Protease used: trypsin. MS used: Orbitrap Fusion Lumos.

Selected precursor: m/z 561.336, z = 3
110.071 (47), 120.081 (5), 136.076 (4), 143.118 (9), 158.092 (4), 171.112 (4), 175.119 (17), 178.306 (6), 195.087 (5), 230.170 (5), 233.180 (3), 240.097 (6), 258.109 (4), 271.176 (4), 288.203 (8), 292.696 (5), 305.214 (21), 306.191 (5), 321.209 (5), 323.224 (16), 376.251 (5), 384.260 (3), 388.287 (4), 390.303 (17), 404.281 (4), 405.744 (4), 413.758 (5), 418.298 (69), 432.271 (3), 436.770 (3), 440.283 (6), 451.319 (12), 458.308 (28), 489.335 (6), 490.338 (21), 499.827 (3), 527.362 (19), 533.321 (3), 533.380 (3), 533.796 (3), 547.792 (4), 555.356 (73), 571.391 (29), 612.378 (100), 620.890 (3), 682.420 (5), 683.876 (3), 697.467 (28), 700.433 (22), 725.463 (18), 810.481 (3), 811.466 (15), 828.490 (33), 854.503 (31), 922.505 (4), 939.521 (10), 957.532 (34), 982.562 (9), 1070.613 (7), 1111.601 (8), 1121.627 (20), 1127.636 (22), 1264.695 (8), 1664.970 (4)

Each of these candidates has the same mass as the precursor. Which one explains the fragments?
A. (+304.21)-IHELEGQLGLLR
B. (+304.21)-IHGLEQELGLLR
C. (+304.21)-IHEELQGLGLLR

Which one? B, (+304.21)-IHGLEQELGLLR.

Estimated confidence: 99%
Ion assignments: H immonium 110.071; int. GL-28 143.118; y1-17 158.092; int. GL 171.112; y1 175.119; int. HG 195.087; int. EQ-18 240.097; int. EQ 258.109; y2-17 271.176; y2 288.203; tag ion 305.214; y3-17 384.260; a1 390.303; y7-18^2 405.744; b1 418.298; y4 458.308; a2 527.362; b7-17^2 547.792; b2 555.356; y5 571.391; b3 612.378; y6-18 682.420; a4 697.467; y6 700.433; b4 725.463; y7-18 810.481; y7-17 811.466; y7 828.490; b5 854.503; y8-18 939.521; y8 957.532; b6 982.562; y9 1070.613; b7 1111.601; y10 1127.636; y11 1264.695